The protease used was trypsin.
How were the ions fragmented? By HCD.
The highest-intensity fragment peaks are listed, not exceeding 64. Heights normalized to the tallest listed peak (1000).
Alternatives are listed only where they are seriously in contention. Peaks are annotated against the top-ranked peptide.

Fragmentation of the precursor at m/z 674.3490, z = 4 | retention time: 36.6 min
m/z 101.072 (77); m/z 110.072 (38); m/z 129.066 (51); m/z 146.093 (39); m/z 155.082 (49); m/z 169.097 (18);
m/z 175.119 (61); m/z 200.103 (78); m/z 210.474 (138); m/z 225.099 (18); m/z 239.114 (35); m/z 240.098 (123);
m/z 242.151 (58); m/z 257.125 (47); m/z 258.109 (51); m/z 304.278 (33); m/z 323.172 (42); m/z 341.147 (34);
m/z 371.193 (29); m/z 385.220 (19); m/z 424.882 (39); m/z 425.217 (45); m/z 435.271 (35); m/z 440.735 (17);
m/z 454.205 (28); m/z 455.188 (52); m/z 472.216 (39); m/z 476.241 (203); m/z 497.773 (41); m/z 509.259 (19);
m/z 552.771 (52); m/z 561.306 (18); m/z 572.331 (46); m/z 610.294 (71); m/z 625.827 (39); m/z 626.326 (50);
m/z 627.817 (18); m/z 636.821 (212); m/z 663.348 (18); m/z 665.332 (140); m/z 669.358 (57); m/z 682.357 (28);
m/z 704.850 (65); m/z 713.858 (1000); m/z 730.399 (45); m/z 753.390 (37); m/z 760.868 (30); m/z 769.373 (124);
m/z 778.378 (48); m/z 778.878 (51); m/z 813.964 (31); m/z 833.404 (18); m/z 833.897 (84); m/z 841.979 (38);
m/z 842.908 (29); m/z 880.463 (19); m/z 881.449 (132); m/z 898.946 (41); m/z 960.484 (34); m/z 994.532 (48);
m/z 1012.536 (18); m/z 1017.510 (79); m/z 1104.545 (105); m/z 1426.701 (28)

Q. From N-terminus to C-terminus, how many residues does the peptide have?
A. The peptide has 25 residues.

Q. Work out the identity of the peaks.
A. 175.119 -> y1, 435.271 -> y3, 572.331 -> y4, 730.399 -> y6, 960.484 -> y8, 1017.510 -> y9, 509.259 -> y9++, 1104.545 -> y10, 552.771 -> y10++, 636.821 -> y12++, 424.882 -> y12+++, 665.332 -> y13++, 1426.701 -> y14, 713.858 -> y14++, 476.241 -> y14+++, 778.378 -> y15++, 898.946 -> y17++, 627.817 -> y12-H2O++, 704.850 -> y14-H2O++, 769.373 -> y15-H2O++, 833.404 -> y16-H2O++, 833.897 -> y16-NH3++, 155.082 -> internal PG, 169.097 -> internal PA, 200.103 -> internal AQ, 240.098 -> internal QE-H2O, 242.151 -> internal QL, 258.109 -> internal QE, 323.172 -> internal PGPA, 371.193 -> internal LQE, 101.072 -> immonium Q, 110.072 -> immonium H, 425.217 -> y12+++ 13C, 778.878 -> y15++ 13C

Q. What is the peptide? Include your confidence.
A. VESRVKAQLQEPGPASGTESAHFLR [90%]

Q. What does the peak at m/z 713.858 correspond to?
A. Ion y14++ is the peak at m/z 713.858: the last 14 residues (PGPASGTESAHFLR), charge 2+.

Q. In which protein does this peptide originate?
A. Enkurin domain-containing protein 1 (ENKD1, Q9H0I2), residues 142 to 166.

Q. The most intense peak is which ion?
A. m/z 713.858 represents y14++, namely the last 14 residues (PGPASGTESAHFLR), charge 2+.

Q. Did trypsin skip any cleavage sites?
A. Yes: after R4 and K6 (2 in all).